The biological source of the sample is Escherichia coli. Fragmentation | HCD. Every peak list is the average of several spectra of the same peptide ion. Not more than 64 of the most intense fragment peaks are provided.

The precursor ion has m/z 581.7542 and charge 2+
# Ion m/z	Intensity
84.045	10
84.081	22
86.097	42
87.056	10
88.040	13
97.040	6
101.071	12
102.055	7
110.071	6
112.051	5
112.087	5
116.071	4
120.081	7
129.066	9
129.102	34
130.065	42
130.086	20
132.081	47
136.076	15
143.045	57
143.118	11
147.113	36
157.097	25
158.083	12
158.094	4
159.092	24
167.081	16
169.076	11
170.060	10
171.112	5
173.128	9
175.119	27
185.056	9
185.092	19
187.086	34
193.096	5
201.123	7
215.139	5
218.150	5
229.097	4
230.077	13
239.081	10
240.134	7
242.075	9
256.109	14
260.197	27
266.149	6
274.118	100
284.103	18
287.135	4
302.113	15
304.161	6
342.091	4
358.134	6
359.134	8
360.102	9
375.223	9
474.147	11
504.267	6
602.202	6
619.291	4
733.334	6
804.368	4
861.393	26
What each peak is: 147.113 y(1) +K; 260.197 y(2) +I; 375.223 y(3) +D; 504.267 y(4) +E; 619.291 y(5) +D; 733.334 y(6) +N; 804.368 y(7) +A; 861.393 y(8) +G; 302.113 b(2) +DW; 359.134 b(3) +G; 129.102 y(1)-18; 130.086 y(1)-17; 284.103 b(2)-18; 88.040 a(1); 274.118 a(2); 342.091 int(DED-18); 358.134 int(GAND); 360.102 int(DED); 474.147 int(NDED); 84.045 immonium E-18; 84.081 immonium K-17; 86.097 immonium L/I; 87.056 immonium N; 102.055 immonium E; 159.092 immonium W
Peptide candidates: {"DWGANDEDIK": "99%"}
Theoretical neutral mass: 1161.4938 Da; Explained intensity: 48%; Cleavages seen: 8 of 9